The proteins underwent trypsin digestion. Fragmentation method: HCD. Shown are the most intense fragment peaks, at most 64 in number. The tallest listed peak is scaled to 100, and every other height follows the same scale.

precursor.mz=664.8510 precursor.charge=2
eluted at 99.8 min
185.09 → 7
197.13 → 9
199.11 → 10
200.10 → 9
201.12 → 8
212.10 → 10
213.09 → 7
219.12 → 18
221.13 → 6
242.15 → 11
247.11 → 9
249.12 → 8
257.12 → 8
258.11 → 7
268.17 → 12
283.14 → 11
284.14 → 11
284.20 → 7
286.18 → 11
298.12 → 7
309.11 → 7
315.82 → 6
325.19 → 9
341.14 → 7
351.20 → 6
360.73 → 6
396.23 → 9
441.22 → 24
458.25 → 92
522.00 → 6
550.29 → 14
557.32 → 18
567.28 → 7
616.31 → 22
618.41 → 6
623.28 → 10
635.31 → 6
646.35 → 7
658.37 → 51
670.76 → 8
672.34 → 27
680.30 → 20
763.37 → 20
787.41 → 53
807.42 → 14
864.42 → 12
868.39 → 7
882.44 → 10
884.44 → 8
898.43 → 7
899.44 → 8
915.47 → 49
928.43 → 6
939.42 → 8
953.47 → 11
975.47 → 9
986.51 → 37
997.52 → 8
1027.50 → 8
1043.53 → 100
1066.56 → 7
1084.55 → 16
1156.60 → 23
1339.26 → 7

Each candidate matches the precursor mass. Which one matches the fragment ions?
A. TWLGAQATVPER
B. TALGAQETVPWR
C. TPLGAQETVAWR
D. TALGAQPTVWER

B (TALGAQETVPWR).

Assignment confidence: 99%
Fragment assignments:
458.25,y3 +PWR
557.32,y4 +V
658.37,y5 +T
787.41,y6 +E
915.47,y7 +Q
986.51,y8 +A
1043.53,y9 +G
1156.60,y10 +L
286.18,b3 +TAL
441.22,y3-NH3
268.17,b3-H2O
325.19,b4-H2O
396.23,b5-H2O
197.13,internal VP
200.10,internal AQ
201.12,internal TV
242.15,internal ALG
257.12,internal GAQ
258.11,internal QE
284.14,internal PW